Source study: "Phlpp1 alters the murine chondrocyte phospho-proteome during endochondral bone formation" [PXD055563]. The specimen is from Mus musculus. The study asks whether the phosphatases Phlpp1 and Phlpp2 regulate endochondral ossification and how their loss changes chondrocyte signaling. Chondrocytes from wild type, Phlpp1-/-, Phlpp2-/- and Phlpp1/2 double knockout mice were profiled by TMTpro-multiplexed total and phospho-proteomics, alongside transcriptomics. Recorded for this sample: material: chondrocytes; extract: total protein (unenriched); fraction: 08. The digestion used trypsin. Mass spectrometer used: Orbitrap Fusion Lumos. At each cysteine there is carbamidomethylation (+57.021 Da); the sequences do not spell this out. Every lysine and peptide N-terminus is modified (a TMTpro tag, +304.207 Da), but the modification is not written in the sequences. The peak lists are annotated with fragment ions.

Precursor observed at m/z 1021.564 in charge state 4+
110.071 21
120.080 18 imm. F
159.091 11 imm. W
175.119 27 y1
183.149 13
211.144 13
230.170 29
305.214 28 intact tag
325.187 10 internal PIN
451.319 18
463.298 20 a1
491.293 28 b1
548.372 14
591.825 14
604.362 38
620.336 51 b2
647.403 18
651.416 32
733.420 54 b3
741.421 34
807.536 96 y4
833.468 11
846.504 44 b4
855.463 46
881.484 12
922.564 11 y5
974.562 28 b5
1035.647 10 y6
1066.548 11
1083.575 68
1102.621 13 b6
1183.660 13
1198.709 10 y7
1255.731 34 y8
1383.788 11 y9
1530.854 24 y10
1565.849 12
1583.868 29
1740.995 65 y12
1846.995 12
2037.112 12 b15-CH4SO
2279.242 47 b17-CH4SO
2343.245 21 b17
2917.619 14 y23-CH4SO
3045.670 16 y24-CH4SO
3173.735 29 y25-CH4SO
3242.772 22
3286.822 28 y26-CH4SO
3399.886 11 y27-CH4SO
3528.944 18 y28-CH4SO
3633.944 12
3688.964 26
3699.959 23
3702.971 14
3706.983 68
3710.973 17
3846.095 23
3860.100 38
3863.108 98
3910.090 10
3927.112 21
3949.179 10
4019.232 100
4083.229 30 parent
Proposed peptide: WELLQQM(ox)NVGTRPINLEPIFQGYIDSLKR
Reliability: confident, 99%
Mods: oxidation on M7; Elemental formula: C173[13C]14H298N44[15N]4O51S; Share of listed intensity explained: 47%; Bonds covered: 15 of 28; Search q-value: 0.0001; From protein: Keratin, type II cytoskeletal 2 epidermal (KRT2, P35908); Protein positions: 210-238; Species: Homo sapiens; Observed mass: 4082.227 Da; Order not shown by the fragments: M7-E17, P18-I19, S26-K28